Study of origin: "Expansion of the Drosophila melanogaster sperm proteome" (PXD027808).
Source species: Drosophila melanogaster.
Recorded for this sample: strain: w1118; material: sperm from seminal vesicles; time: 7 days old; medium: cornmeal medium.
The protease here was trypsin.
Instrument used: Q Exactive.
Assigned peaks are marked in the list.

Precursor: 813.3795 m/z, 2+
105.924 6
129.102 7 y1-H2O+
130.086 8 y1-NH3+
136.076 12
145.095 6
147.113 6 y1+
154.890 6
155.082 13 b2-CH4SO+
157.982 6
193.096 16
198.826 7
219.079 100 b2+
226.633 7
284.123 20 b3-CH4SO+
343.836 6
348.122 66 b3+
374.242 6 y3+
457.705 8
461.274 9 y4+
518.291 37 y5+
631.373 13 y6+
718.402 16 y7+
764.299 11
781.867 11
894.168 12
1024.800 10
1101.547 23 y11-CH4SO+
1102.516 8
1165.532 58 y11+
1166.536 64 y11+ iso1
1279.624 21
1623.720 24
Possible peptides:
  M(+15.99)AELGDM(+15.99)QSLGSNIK, 99%
Modifications: oxidation on M1 and oxidation on M7
Monoisotopic mass: 1624.7437 Da
Error: +0.5 ppm
Bond coverage: 9 of 14
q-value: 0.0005
Residues the ladder does not order: M1-A2, G5-Q8, N13-I14